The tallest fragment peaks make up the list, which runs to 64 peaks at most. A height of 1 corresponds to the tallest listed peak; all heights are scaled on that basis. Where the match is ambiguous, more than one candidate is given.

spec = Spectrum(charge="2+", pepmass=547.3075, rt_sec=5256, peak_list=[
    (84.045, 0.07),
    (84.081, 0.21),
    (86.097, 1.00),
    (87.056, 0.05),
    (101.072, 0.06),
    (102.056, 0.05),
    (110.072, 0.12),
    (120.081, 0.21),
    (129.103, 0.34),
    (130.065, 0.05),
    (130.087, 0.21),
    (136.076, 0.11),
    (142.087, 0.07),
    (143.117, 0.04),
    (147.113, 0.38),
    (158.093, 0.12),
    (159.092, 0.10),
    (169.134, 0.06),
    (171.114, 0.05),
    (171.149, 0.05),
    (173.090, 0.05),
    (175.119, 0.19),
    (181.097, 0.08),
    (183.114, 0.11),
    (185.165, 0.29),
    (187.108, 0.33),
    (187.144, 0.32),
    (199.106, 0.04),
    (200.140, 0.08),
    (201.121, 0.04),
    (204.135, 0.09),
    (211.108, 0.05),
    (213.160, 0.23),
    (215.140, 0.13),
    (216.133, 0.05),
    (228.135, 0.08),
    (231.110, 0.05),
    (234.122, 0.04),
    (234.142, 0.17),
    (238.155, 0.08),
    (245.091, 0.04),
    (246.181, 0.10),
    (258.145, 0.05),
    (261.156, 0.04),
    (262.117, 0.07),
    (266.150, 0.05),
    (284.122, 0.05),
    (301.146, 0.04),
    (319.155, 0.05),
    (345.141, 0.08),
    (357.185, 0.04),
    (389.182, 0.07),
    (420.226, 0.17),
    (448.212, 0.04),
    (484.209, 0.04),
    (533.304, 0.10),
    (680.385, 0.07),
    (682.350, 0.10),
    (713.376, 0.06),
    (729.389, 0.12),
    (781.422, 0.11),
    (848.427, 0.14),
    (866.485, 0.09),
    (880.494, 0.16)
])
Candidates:
  LNK[+58.0055]FIWSK | 0.75
  anything else | 0.25
Interpreted peaks: imm K-NH3 84.081, imm L/I 86.097, imm N 87.056, imm F 120.081, y1-H2O 129.103, y1-NH3 130.087, y1 147.113, imm W 159.092, a2 200.140, b2-NH3 211.108, y2-H2O 216.133, b2 228.135, y2 234.142, y3 420.226, y4 533.304, y5 680.385, y6 866.485

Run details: Organisms in this study: Caenorhabditis elegans and Homo sapiens. Proteins were digested with trypsin. The instrument was Q Exactive HF, and the fragmentation method was HCD.